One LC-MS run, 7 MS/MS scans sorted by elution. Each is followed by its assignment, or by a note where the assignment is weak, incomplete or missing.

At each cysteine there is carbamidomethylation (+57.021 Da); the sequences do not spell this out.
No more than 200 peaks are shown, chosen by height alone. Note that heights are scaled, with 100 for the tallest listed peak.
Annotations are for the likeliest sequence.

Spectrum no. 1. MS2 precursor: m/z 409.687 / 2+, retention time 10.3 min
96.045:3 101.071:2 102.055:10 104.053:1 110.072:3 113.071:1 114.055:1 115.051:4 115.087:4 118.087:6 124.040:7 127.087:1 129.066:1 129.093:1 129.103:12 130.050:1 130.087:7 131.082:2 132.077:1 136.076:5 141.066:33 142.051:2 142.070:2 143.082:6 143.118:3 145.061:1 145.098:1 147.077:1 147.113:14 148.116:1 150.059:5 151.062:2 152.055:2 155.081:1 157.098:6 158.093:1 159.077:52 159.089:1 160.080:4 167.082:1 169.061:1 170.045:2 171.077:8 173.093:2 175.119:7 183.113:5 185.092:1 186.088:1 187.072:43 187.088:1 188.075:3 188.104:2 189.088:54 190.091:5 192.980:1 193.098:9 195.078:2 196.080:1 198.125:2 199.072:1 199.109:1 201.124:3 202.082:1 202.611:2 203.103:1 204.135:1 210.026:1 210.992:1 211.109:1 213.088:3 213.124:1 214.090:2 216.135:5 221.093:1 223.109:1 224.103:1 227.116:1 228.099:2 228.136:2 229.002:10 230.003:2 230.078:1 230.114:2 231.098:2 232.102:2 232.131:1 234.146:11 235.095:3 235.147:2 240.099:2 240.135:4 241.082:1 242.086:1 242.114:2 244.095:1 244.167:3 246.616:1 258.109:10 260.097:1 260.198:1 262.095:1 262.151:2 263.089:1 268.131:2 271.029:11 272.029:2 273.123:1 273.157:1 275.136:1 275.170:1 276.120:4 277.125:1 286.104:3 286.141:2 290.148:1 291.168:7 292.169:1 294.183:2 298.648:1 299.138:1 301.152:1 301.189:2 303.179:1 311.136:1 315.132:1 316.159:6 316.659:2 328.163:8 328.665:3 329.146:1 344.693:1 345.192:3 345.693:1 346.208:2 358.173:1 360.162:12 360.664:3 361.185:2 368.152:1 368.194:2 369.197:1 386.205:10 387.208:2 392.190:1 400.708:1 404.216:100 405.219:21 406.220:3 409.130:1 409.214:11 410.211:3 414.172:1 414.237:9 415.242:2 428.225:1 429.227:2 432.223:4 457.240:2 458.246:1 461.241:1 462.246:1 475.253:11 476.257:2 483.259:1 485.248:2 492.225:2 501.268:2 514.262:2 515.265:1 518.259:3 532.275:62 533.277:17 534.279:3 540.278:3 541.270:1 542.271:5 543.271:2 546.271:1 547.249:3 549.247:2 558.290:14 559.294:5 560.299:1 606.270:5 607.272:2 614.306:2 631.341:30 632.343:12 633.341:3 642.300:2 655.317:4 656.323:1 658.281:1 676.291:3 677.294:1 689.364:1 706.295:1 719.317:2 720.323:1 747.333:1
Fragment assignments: y1 (175.119); y2 (290.148); y3 (361.185); y4 (432.223); y5 (547.249); y6 (676.291); y7 (747.333); b2 (143.082); y1-NH3 (158.093); y2-NH3 (273.123); y6-H2O (658.281); a2 (115.087); E immonium (102.055); y6 isotope (677.294)
Best match: AAEDAAN[Deamidated]R
ID confidence: 60%
Next best: none found

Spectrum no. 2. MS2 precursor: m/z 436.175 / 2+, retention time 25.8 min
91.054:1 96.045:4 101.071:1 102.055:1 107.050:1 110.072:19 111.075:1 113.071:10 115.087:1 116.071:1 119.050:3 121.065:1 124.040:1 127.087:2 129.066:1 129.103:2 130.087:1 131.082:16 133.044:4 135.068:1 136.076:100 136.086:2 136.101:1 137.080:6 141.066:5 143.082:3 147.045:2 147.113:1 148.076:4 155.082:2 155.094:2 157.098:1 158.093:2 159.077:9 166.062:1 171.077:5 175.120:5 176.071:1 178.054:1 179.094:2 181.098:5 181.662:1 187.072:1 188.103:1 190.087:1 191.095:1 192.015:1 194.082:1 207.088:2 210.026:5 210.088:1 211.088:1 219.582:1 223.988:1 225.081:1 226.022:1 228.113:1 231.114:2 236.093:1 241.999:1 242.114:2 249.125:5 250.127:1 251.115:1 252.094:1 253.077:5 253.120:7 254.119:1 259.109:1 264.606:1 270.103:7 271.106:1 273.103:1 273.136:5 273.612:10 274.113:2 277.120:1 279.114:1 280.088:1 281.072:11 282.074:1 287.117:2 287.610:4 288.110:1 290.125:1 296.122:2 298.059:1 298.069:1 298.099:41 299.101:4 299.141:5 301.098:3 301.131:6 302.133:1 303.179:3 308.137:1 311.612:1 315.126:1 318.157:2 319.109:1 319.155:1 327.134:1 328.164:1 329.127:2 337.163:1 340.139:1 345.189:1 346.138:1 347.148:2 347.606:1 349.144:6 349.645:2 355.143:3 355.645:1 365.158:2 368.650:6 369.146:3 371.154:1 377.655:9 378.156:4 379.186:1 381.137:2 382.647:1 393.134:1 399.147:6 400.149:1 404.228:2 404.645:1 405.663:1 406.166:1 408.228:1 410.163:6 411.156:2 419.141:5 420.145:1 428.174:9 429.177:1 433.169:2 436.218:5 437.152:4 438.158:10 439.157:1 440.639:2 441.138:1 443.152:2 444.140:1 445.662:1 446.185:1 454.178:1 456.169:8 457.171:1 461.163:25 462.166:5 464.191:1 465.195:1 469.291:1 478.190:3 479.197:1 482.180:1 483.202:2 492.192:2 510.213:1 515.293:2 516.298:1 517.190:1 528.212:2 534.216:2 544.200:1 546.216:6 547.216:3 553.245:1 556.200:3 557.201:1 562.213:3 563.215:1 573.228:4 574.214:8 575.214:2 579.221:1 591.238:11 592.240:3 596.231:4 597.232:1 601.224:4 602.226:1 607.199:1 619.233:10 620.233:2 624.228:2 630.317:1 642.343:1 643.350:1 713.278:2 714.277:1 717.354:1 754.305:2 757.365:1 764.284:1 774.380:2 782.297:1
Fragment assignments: none made
Best match: unidentified

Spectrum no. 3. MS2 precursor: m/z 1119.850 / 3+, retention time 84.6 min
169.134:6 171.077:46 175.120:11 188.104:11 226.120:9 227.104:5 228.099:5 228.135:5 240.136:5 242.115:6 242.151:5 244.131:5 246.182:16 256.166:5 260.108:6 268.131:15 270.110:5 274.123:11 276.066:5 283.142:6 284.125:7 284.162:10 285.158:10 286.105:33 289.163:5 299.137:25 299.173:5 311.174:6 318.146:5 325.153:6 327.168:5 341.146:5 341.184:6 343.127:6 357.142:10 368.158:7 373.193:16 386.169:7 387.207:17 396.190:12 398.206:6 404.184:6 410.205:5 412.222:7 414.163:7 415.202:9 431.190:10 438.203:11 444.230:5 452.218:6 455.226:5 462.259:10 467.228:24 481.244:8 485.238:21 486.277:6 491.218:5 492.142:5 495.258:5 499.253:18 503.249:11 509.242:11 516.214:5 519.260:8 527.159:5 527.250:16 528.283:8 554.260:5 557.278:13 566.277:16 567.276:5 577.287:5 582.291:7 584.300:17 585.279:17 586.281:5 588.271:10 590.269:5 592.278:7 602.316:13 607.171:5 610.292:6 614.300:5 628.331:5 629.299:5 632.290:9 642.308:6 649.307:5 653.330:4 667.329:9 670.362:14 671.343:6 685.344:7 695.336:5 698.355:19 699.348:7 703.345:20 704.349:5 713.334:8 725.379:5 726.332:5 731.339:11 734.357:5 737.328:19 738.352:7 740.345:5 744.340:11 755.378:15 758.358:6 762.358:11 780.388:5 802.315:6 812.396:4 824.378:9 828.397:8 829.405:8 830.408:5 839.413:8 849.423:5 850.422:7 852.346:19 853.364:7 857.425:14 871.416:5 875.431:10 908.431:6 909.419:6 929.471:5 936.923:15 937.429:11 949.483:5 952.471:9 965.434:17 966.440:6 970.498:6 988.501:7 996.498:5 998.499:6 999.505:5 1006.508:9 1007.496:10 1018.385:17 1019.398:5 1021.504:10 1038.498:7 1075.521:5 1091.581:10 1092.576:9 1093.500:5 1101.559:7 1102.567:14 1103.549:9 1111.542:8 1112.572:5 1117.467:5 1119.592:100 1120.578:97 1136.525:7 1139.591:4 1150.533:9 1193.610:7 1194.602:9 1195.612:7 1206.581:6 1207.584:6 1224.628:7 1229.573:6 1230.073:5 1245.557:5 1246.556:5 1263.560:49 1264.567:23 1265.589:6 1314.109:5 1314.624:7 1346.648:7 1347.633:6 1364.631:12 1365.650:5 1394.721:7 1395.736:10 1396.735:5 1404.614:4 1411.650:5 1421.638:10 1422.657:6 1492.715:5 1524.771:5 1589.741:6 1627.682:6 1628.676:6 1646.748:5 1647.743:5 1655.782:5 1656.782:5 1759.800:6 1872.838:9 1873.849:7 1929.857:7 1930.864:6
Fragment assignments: y2 (246.182); y4 (462.259); y5 (577.287); y6 (737.328); y7 (852.346); y8 (965.434); y9 (1093.500); y11 (1263.560); y11²⁺ (632.290); y12 (1364.631); y13 (1421.638); y15 (1589.741); y16 (1646.748); y17 (1759.800); y18 (1872.838); y18²⁺ (936.923); y19 (1929.857); y26²⁺ (1314.109); b3 (318.146); b8 (731.339); y11-H2O (1245.557); y13-NH3 (1404.614); b8-H2O (713.334); b13-H2O (1150.533); a8 (703.345); a8 isotope (704.349); y18²⁺ isotope (937.429); y8 isotope (966.440); y11-H2O isotope (1246.556); y11 isotope (1264.567); y16 isotope (1647.743); y18 isotope (1873.849); y19 isotope (1930.864)
Best match: GFP[Oxidation]GDAGLP[Oxidation]GPP[Oxidation]GFLGP[Oxidation]P[Oxidation]GPAGTP[Oxidation]GQIDCDTDVK
ID confidence: 25%
Next best: GFP[Oxidation]GDAGLPGP[Oxidation]P[Oxidation]GFLGP[Oxidation]P[Oxidation]GPAGTP[Oxidation]GQIDCDTDVK [5%]
The site of the modification is ambiguous.

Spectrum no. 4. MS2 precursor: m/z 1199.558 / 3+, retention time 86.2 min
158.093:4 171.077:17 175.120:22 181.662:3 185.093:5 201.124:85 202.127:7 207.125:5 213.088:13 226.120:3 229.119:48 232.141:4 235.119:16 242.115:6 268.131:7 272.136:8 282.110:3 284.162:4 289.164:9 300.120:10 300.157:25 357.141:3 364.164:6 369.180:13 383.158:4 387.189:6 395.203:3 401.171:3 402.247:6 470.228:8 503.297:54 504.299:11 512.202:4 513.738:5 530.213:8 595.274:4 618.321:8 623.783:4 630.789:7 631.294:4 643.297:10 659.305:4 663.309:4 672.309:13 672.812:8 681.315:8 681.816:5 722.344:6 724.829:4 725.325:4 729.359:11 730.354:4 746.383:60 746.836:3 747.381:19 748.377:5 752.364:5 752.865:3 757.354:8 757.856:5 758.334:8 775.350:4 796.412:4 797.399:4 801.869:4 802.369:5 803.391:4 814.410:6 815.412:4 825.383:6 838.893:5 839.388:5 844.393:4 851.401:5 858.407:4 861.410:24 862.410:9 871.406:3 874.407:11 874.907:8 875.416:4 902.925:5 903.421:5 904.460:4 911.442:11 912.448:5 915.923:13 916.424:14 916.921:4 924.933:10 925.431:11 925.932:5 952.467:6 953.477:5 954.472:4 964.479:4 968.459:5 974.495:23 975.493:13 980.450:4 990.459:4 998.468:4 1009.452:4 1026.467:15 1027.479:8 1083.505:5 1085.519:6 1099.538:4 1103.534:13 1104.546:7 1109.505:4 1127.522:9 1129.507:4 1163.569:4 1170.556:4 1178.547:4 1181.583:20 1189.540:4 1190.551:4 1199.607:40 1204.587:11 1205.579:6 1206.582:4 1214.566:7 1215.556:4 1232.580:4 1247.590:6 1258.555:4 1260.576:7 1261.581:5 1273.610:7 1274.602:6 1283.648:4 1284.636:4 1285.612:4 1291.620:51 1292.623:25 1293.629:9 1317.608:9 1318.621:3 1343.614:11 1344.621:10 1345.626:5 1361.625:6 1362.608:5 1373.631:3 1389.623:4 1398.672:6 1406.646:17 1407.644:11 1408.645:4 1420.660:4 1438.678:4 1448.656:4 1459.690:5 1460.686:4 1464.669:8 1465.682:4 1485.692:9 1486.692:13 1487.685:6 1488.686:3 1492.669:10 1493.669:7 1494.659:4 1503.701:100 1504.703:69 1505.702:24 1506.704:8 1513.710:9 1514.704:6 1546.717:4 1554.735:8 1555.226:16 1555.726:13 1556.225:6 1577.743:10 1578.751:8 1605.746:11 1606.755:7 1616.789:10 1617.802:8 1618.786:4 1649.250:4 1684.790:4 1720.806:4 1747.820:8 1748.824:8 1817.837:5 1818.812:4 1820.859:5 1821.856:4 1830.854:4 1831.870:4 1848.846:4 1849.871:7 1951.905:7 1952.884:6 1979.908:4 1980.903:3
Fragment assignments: y1 (175.120); y2 (289.164); y3 (402.247); y4 (503.297); y5 (618.321); y6 (746.383); y7 (861.410); y8 (974.495); y9 (1103.534); y10 (1204.587); y11 (1291.620); y12 (1406.646); y13 (1503.701); y13²⁺ (752.364); y14 (1616.789); y26²⁺ (1554.735); b2 (229.119); b3 (300.157); b4 (387.189); b7 (722.344); b8 (851.401); b9 (964.479); b11 (1283.648); b12 (1398.672); b13 (1513.710); b13²⁺ (757.354); b14²⁺ (838.893); b15 (1747.820); b15²⁺ (874.407); b16 (1848.846); b16²⁺ (924.933); b17 (1979.908); b17²⁺ (990.459); y1-NH3 (158.093); y2-NH3 (272.136); y6-NH3 (729.359); y7-NH3 (844.393); y9-H2O (1085.519); y11-H2O (1273.610); y12-NH3 (1389.623); y13-H2O (1485.692); y13-NH3 (1486.692); b4-H2O (369.180); b5-H2O (470.228); b16-H2O (1830.854); b16-H2O²⁺ (915.923); a2 (201.124); a16 (1820.859); a17 (1951.905); int(PD-CO) (185.093); int(PH-CO) (207.125); int(PD) (213.088); int(PH) (235.119); int(PDS-H2O) (282.110); int(PDS) (300.120); int(PHE) (364.164); int(PDST) (401.171); int(PDSTE) (530.213); int(PDSTEI) (643.297); int(PHELYR) (796.412); a2 isotope (202.127); y4 isotope (504.299); y6 isotope (747.381); y13²⁺ isotope (752.865); b13²⁺ isotope (757.856); b14²⁺ isotope (839.388); y7 isotope (862.410); b15²⁺ isotope (874.907); b15²⁺ 2nd isotope (875.416); b16-H2O²⁺ isotope (916.424); b16-H2O²⁺ 2nd isotope (916.921); b16²⁺ isotope (925.431); b16²⁺ 2nd isotope (925.932); y8 isotope (975.493); y9 isotope (1104.546); y11 isotope (1292.623); y11 2nd isotope (1293.629); y12 isotope (1407.644); y12 2nd isotope (1408.645); y13-NH3 isotope (1487.685); y13-NH3 2nd isotope (1488.686); y13 isotope (1504.703); y13 2nd isotope (1505.702); y13 3rd isotope (1506.704); b13 isotope (1514.704); y26²⁺ isotope (1555.226); y26²⁺ 2nd isotope (1555.726); y26²⁺ 3rd isotope (1556.225); y14 isotope (1617.802); b15 isotope (1748.824); a16 isotope (1821.856); b16-H2O isotope (1831.870); b17 isotope (1980.903)
Best match: DIASTPHELYRN[Deamidated]DYATMLPDSTEIDQDTINR picked at isotope +1
ID confidence: 90%
Next best: none found
Calculated monoisotopic mass: 3594.6420 Da | Protein's organism: Homo sapiens

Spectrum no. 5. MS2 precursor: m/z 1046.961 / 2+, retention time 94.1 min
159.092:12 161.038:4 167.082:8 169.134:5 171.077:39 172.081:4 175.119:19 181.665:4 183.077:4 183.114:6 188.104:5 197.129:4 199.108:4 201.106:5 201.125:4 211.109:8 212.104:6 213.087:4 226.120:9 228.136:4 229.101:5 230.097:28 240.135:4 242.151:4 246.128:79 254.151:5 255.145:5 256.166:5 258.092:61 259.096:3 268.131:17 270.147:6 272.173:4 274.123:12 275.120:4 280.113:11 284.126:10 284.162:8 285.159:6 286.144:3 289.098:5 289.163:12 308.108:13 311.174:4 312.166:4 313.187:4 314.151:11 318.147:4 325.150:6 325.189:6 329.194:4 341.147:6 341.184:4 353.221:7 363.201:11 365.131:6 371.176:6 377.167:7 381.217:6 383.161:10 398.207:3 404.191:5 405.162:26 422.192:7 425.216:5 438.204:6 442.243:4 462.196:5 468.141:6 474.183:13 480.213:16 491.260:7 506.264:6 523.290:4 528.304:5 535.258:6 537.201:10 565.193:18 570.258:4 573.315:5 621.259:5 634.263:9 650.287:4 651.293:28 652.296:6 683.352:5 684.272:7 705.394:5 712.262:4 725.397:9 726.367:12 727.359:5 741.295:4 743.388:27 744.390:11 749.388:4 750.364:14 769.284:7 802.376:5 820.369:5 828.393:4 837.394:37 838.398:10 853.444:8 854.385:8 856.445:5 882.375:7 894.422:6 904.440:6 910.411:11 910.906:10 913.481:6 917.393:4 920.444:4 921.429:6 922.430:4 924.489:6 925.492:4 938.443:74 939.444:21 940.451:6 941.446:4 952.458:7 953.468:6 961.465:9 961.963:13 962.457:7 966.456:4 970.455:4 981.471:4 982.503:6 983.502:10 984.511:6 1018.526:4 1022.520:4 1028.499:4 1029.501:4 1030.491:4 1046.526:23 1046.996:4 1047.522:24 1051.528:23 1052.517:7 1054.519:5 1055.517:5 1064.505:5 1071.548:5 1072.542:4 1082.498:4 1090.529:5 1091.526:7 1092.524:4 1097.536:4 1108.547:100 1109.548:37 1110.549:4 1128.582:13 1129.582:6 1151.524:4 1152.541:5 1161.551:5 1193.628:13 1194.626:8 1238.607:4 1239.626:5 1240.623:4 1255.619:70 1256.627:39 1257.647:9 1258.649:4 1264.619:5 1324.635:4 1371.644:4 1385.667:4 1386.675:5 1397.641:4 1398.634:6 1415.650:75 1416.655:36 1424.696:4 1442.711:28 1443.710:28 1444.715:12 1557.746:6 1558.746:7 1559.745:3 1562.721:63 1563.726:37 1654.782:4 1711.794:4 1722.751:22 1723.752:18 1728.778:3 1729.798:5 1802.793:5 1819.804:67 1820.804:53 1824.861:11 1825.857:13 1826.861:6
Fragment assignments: y1 (175.119); y3 (363.201); y4 (491.260); y5 (651.293); y6 (750.364); y7 (837.394); y8 (938.443); y9 (1051.528); y10 (1108.547); y11 (1255.619); y12 (1415.650); y13 (1562.721); y14 (1722.751); y15 (1819.804); y15²⁺ (910.411); b2 (274.123); b3 (371.176); y5-NH3 (634.263); y7-NH3 (820.369); y10-H2O (1090.529); y10-NH3 (1091.526); y12-H2O (1397.641); y12-NH3 (1398.634); y15-NH3 (1802.793); a2 (246.128); int(PC-CO) (230.097); int(PC) (258.092); int(CF-CO) (280.113); int(CQ) (289.098); int(CF) (308.108); int(CFG) (365.131); int(PCF) (405.162); int(CFC) (468.141); int(PCFC) (565.193); int(PCFCF) (712.262); int(PCFCFG) (769.284); int(PC) isotope (259.096); y5 isotope (652.296); y7 isotope (838.398); y15²⁺ isotope (910.906); y8 isotope (939.444); y8 2nd isotope (940.451); y8 3rd isotope (941.446); y10-NH3 isotope (1092.524); y10 isotope (1109.548); y10 2nd isotope (1110.549); y11 isotope (1256.627); y12 isotope (1416.655); y13 isotope (1563.726); y14 isotope (1723.752); y15 isotope (1820.804)
Best match: CLPCFCFGITSVCQSTR
ID confidence: 99%
Next best: none found
Calculated monoisotopic mass: 2091.8999 Da | Protein's organism: Homo sapiens

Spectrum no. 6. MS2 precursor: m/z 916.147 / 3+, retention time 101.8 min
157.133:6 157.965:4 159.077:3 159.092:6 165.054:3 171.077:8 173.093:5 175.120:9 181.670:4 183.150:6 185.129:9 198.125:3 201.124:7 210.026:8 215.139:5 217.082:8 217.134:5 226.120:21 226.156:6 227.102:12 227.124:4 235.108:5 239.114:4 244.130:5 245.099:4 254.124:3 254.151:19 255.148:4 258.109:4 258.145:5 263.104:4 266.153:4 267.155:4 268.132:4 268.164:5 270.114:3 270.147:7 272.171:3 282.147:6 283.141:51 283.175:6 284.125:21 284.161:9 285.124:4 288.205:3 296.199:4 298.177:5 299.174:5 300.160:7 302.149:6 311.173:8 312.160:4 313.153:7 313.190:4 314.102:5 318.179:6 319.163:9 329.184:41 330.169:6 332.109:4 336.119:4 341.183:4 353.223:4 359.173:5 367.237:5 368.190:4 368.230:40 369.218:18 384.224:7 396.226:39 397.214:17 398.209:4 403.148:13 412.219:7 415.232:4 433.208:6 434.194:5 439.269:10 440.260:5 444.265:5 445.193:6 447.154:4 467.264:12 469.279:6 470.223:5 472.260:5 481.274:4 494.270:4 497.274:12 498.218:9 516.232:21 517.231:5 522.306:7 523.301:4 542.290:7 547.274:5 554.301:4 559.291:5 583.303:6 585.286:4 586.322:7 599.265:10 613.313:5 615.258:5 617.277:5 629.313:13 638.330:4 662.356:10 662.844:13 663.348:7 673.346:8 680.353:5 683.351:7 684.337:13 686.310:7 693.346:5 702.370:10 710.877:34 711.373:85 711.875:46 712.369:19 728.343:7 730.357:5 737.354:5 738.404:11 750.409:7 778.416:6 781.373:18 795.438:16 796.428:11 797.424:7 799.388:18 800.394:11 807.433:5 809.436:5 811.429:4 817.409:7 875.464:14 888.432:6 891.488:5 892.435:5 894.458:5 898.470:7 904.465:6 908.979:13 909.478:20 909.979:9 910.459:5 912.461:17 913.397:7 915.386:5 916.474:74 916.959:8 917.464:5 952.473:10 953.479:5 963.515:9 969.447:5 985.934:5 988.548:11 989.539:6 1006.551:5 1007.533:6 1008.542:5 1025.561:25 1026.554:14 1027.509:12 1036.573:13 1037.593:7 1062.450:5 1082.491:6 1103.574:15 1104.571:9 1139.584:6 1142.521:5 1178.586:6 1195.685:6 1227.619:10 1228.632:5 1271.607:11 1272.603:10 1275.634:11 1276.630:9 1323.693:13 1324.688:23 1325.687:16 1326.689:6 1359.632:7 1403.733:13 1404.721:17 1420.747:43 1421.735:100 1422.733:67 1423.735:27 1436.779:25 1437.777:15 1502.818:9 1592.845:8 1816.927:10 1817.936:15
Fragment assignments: y3 (319.163); y4 (434.194); y5 (547.274); y6 (684.337); y9 (1027.509); y11 (1227.619); y12 (1324.688); y12²⁺ (662.844); y13 (1421.735); y13²⁺ (711.373); y15²⁺ (796.428); y17 (1816.927); y17²⁺ (908.979); b2 (185.129); b3 (300.160); b5 (516.232); b6 (629.313); b7 (730.357); b8 (817.409); y2-H2O (244.130); y13-H2O (1403.733); y13-H2O²⁺ (702.370); b3-H2O (282.147); b5-H2O (498.218); b8-H2O (799.388); b9-H2O (912.461); b14-H2O (1404.721); a2 (157.133); prec-NH3³⁺ (910.459); int(PQG) (283.141); int(SIP) (298.177); int(QGL) (299.174); int(TN[Deamidated]I-H2O) (312.160); int(DTN[Deamidated]-H2O) (314.102); int(TN[Deamidated]I) (330.169); int(DTN[Deamidated]) (332.109); int(IPQG) (396.226); int(ADTN[Deamidated]) (403.148); int(DTN[Deamidated]I) (445.193); b5 isotope (517.231); y12²⁺ isotope (663.348); y13²⁺ isotope (711.875); b8-H2O isotope (800.394); y17²⁺ isotope (909.478); y17²⁺ 2nd isotope (909.979); y11 isotope (1228.632); y12 isotope (1325.687); y12 2nd isotope (1326.689); y13 isotope (1422.733); y13 2nd isotope (1423.735); y17 isotope (1817.936)
Best match: IADTN[Deamidated]ITSIPQGLPPSLTELHLDGN[Deamidated]K
ID confidence: 95%
Next best: none found
Calculated monoisotopic mass: 2745.4073 Da | Protein's organism: Homo sapiens

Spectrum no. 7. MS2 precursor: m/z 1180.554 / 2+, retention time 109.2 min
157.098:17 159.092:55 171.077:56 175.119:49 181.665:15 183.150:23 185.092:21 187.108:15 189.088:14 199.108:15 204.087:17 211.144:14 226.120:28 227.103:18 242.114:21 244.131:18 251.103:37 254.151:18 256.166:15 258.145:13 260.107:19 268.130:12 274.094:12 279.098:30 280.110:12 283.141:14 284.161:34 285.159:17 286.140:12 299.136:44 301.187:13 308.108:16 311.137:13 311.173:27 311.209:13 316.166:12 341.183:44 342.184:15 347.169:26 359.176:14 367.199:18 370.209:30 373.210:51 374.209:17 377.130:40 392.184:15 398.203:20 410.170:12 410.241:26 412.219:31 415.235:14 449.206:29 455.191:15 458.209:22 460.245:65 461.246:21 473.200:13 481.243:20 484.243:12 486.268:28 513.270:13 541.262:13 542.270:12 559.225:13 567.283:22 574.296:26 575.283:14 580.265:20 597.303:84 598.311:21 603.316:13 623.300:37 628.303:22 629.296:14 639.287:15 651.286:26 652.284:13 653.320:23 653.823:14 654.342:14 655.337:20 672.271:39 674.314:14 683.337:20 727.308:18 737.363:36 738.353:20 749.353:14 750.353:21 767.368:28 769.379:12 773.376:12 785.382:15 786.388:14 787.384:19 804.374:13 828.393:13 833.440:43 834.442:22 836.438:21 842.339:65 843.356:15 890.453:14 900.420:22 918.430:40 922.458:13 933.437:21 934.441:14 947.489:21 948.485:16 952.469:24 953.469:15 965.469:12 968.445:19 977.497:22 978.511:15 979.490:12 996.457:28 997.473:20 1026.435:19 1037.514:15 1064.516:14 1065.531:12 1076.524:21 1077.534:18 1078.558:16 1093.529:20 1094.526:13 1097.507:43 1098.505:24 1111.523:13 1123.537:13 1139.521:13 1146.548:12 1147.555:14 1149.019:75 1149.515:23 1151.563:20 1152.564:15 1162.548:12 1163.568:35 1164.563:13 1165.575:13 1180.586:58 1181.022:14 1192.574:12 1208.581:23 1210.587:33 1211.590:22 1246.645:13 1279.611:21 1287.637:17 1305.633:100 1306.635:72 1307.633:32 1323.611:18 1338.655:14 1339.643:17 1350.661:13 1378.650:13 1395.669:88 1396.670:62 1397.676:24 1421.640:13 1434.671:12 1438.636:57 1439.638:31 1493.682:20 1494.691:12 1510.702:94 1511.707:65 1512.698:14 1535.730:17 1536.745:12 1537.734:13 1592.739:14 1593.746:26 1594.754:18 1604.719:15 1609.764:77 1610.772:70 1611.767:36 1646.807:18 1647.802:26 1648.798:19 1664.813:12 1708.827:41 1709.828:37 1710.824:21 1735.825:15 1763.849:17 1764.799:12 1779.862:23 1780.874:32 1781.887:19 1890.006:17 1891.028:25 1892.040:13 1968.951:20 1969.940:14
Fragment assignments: y1 (175.119); y3 (347.169); y4 (460.245); y5 (574.296); y6 (737.363); y7 (836.438); y8 (996.457); y9 (1097.507); y10 (1210.587); y11 (1338.655); y12 (1395.669); y13 (1510.702); y14 (1609.764); y15 (1708.827); y16 (1779.862); y16²⁺ (890.453); b2 (279.098); b3 (392.184); b4 (449.206); b6 (651.286); b7 (750.353); y10-H2O (1192.574); y12-NH3 (1378.650); y13-NH3 (1493.682); y14-NH3 (1592.739); a2 (251.103); int(GMA) (260.107); int(LGD) (286.140); int(GMAV) (359.176); y4 isotope (461.246); b6 isotope (652.284); y9 isotope (1098.505); y10 isotope (1211.590); y12 isotope (1396.670); y12 2nd isotope (1397.676); y13-NH3 isotope (1494.691); y13 isotope (1511.707); y13 2nd isotope (1512.698); y14-NH3 isotope (1593.746); y14-NH3 2nd isotope (1594.754); y14 isotope (1610.772); y14 2nd isotope (1611.767); y15 isotope (1709.828); y15 2nd isotope (1710.824); y16 isotope (1780.874); y16 2nd isotope (1781.887)
Best match: DYIGMAVVDGQLTCVYNLGDR picked at isotope +1
ID confidence: 90%
Next best: none found
Calculated monoisotopic mass: 2358.0984 Da | Protein's organism: Homo sapiens

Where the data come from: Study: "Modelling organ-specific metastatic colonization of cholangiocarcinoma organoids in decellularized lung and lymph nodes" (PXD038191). The sample was prepared from Homo sapiens. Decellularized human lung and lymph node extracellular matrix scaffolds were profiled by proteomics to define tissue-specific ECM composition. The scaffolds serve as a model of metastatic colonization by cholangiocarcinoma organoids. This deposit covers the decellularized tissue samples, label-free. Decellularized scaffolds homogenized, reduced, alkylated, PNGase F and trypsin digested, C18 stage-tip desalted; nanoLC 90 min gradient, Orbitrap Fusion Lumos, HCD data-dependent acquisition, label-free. Experimental condition: material: decellularized lung tissue. enzyme=trypsin. Mass spectrometer: Orbitrap Fusion Lumos. Fragmentation method: HCD.